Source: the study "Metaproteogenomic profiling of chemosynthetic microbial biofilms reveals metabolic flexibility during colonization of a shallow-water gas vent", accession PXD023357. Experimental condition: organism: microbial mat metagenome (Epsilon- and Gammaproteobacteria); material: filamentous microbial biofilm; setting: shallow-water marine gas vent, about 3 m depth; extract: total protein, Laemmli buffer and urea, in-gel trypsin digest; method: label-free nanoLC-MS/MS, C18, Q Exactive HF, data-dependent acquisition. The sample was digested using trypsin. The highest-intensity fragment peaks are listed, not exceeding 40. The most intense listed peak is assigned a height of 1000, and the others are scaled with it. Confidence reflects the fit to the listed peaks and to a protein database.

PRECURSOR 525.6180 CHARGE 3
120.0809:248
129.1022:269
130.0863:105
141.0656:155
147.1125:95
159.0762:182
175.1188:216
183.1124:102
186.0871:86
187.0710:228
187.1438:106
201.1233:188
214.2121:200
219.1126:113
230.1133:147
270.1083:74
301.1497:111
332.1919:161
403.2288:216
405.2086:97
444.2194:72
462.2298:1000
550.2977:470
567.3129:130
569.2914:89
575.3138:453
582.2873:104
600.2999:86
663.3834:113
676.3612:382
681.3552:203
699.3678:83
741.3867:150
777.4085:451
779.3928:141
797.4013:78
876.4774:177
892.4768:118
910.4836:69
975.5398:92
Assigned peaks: 175.1188 y1 +R; 405.2086 y3 +TE; 462.2298 y4 +G; 575.3138 y5 +L; 676.3612 y6 +T; 777.4085 y7 +T; 876.4774 y8 +V; 975.5398 y9 +V; 187.0710 b2 +GE; 600.2999 b6; 699.3678 b7 +V; 444.2194 y4-H2O; 270.1083 b3-H2O; 582.2873 b6-H2O; 681.3552 b7-H2O; 159.0762 a2; 183.1124 internal VT-H2O; 201.1233 internal VT; 230.1133 internal TQ; 301.1497 internal TQA
Best match: GETQAIVVTTLGTER (high)
Mods: none | Chemical formula: C66H115N19O25 | Matched intensity: 59% | Bond coverage: 9 of 14 | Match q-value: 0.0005 | Precursor neutral mass: 1573.832 Da